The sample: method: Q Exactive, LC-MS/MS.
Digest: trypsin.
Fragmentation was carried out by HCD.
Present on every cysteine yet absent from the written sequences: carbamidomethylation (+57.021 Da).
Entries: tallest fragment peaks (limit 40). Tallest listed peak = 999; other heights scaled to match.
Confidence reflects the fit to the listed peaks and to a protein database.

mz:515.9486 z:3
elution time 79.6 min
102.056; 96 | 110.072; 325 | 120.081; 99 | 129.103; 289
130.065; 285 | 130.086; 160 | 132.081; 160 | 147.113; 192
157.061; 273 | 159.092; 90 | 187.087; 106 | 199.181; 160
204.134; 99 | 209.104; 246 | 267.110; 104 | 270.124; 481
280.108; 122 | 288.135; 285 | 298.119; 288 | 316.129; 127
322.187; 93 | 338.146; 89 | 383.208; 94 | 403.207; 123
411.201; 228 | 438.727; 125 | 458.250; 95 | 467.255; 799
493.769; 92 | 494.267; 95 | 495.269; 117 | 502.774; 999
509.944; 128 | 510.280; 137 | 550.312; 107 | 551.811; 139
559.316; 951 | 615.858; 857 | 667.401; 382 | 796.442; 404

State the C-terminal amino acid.
Lysine [K].

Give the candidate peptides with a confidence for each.
EWLLAHEGHRLGK (99%)

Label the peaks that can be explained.
102.056 is a1 | 110.072 is immonium H | 129.103 is y1-H2O | 130.086 is y1-NH3 | 147.113 is y1 | 159.092 is immonium W | 204.134 is y2 | 209.104 is int AH | 267.110 is int HE | 288.135 is a2 | 298.119 is b2-H2O | 316.129 is b2 | 322.187 is int LAH | 338.146 is int AHE | 411.201 is b3-H2O | 458.250 is y8-H2O(2+) | 467.255 is y8(2+) | 493.769 is y9-H2O(2+) | 494.267 is y9-H2O(2+) M+1 | 502.774 is y9(2+) | 509.944 is precursor-H2O(3+) | 510.280 is precursor-H2O(3+) M+1 | 550.312 is y10-H2O(2+) | 559.316 is y10(2+) | 615.858 is y11(2+) | 667.401 is y6 | 796.442 is y7

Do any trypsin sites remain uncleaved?
Total missed: 1 (after R10).